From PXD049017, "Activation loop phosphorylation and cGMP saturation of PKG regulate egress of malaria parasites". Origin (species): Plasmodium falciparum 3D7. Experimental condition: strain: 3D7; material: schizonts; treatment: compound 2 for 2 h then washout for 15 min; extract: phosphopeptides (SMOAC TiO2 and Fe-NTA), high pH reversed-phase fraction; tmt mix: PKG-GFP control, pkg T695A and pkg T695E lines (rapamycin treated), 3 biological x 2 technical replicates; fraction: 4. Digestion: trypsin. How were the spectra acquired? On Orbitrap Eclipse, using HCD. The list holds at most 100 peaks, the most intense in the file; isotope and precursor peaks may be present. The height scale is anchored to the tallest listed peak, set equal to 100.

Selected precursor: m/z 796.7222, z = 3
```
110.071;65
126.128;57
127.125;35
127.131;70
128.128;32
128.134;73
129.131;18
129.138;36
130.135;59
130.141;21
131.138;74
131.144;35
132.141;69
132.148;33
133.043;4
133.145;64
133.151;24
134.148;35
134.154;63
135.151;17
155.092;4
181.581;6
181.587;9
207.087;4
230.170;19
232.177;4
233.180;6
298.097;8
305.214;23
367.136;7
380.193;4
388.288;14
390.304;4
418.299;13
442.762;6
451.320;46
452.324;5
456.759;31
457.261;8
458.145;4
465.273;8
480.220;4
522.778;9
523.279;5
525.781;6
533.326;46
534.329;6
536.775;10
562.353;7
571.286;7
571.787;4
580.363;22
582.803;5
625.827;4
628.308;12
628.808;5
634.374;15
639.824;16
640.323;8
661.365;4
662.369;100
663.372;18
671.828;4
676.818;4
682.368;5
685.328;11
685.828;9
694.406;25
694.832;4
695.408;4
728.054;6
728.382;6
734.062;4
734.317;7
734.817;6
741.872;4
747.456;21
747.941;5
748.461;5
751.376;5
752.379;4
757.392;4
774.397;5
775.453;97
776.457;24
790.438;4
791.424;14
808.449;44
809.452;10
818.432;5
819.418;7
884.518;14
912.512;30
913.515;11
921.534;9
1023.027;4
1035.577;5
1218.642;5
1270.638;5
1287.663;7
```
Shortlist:
#1 [TMTpro]-LDEIHC[Carbamidomethyl]S[Phospho]NNINNEK[TMTpro], 99%
Elemental formula: C84[13C]14H161N24[15N]4O36PS
Calculated monoisotopic mass: 2387.1438 Da
Precursor mass error: +0.4 ppm
Cleavages seen: 12 of 13
Protein: Oocyst rupture protein 1, putative (PF3D7_1146600, Q8IHQ2)
Position in protein: 43-56
Observed mass: 2387.145 Da
Order not shown by the fragments: S7-N8
Peaks accounted for: 451.320 y1, 580.363 y2, 694.406 y3, 808.449 y4, 921.534 y5, 1035.577 y6, 418.299 b1, 533.326 b2, 662.369 b3, 775.453 b4, 912.512 b5, 456.759 b5(2+), 536.775 b6(2+), 734.317 b9(2+), 562.353 y2-18, 790.438 y4-18, 791.424 y4-17, 1218.642 y8-98, 571.286 b7-98(2+), 628.308 b8-98(2+), 685.328 b9-98(2+), 741.872 b10-98(2+), 390.304 a1, 634.374 a3, 747.456 a4, 884.518 a5, 298.097 int HC[Carbamidomethyl], 380.193 int EIH, 110.071 H immonium, 133.043 C(cam) immonium, 305.214 tag ion, 126.128 tag reporter, 127.125 tag reporter, 127.131 tag reporter, 128.128 tag reporter, 128.134 tag reporter, 129.131 tag reporter, 129.138 tag reporter, 130.135 tag reporter, 130.141 tag reporter, 131.138 tag reporter, 131.144 tag reporter, 132.141 tag reporter, 132.148 tag reporter, 133.145 tag reporter, 133.151 tag reporter, 134.148 tag reporter, 134.154 tag reporter, 135.151 tag reporter, 452.324 y1 iso1, 457.261 b5(2+) iso1, 534.329 b2 iso1, 571.787 b7-98(2+) iso1, 628.808 b8-98(2+) iso1, 663.372 b3 iso1, 685.828 b9-98(2+) iso1, 695.408 y3 iso1, 734.817 b9(2+) iso1, 748.461 a4 iso1, 776.457 b4 iso1, 809.452 y4 iso1, 913.515 b5 iso1